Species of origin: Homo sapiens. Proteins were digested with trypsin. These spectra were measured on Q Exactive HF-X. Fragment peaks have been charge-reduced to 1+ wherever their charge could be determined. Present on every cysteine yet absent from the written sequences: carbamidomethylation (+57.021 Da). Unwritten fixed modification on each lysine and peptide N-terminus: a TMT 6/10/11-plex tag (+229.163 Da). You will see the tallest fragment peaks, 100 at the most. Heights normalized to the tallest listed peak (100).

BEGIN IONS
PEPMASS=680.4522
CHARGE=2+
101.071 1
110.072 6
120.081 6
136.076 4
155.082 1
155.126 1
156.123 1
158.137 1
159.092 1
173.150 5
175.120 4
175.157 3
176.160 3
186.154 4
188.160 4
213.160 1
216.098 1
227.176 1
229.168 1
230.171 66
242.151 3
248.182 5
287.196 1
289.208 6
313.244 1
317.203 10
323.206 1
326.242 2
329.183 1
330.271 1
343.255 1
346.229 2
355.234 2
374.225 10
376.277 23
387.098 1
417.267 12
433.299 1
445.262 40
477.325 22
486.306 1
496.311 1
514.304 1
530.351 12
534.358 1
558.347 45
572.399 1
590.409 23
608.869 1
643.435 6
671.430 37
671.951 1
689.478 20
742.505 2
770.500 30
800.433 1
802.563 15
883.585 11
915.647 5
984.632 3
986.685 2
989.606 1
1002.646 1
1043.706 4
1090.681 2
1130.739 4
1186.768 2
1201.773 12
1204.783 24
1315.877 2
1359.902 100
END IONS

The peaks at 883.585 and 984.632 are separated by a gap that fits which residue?
The gap amounts to 101.047; the matching residue is threonine (T) at residue mass 101.048.

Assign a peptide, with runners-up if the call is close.
  SGAIIVLTK, probability 99%

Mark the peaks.
1359.90 is precursor+; 230.17 is whole tag; 558.35 is b4+; 445.26 is b3+; 671.43 is b5+; 770.50 is b6+; 590.41 is y3+; 376.28 is y1+; 477.33 is y2+; 689.48 is y4+; 802.56 is y5+; 530.35 is a4+; 417.27 is a3+; 883.59 is b7+; 317.20 is b1+; 374.23 is b2+; 643.44 is a5+; 289.21 is a1+; 915.65 is y6+; 1043.71 is y8+; 984.63 is b8+; 242.15 is int GAI; 742.51 is a6+; 355.23 is int GAII; 986.69 is y7+; 346.23 is a2+; 326.24 is int IIV; 213.16 is int IV; 572.40 is y3-H2O+; 227.18 is int II

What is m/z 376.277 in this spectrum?
Ion y1+ is the peak at m/z 376.277: the last residue (K), charge 1+.

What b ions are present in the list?
b1, b2, b3, b4, b5, b6, b7 and b8.

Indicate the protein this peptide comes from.
Pyruvate kinase PKM (PKM, P14618), residues 425 to 433.